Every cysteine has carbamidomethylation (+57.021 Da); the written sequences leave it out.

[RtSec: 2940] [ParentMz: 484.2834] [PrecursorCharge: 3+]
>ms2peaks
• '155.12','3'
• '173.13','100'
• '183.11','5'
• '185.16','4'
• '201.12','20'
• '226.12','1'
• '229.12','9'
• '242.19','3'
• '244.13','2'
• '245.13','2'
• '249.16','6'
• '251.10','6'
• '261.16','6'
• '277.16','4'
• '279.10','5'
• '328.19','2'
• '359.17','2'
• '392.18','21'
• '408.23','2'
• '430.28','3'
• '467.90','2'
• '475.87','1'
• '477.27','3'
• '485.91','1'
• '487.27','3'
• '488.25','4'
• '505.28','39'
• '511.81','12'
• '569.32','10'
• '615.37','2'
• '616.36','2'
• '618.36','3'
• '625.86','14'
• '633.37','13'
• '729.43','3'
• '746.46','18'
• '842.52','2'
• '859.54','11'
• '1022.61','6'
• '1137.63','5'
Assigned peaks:
a2 173.13
b2-H2O 183.11
b2 201.12
int LD 229.12
int IK 242.19
y2-NH3 244.13
int PF 245.13
int YL-CO 249.16
int DY-CO 251.10
y2 261.16
int YL 277.16
int DY 279.10
int PFN 359.17
int LDY 392.18
y3 408.23
y7++ 430.28
y4-H2O 487.27
y4-NH3 488.25
y4 505.28
y8++ 511.81
y9++ 569.32
y10++ 625.86
y5 633.37
y6-NH3 729.43
y6 746.46
y7-NH3 842.52
y7 859.54
y8 1022.61
y9 1137.63
Proposed peptide: TVLDYLIKPFNK
Conf.: 0.50
Close rivals: TVLDYLLKPFNK (0.50)
Observed mass: 1449.828 Da

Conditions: The proteins had been digested by trypsin. The spectra come from Q Exactive HF, and fragmentation was by HCD.